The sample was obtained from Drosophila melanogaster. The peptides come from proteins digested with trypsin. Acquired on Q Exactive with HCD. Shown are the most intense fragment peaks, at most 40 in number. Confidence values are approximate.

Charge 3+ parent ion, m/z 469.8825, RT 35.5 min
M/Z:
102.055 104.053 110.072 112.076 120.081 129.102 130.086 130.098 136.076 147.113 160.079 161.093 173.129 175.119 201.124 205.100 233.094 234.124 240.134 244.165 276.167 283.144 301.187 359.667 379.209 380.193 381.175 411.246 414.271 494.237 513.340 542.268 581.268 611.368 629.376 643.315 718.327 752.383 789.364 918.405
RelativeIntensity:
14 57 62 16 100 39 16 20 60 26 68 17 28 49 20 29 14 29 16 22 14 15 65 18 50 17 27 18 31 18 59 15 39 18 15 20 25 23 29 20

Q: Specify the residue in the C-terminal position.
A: The residue is arginine (R).

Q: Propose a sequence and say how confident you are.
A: MTGSLEAHSN(+0.98)GFR, near certain, 98%

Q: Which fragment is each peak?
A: imm(E) = 102.06 | imm(M) = 104.05 | imm(H) = 110.07 | imm(F) = 120.08 | int(SL-28) = 173.13 | y1 = 175.12 | int(SL) = 201.12 | a2 = 205.10 | b2 = 233.09 | y6(2+) = 359.67 | y3 = 379.21 | y4 = 494.24 | y5 = 581.27 | y6 = 718.33 | y7 = 789.36 | y8 = 918.41

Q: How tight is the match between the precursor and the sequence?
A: The expected m/z is 469.8822, making the error +0.6 ppm.

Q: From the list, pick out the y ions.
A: y1, y3, y4, y5, y6, y7 and y8.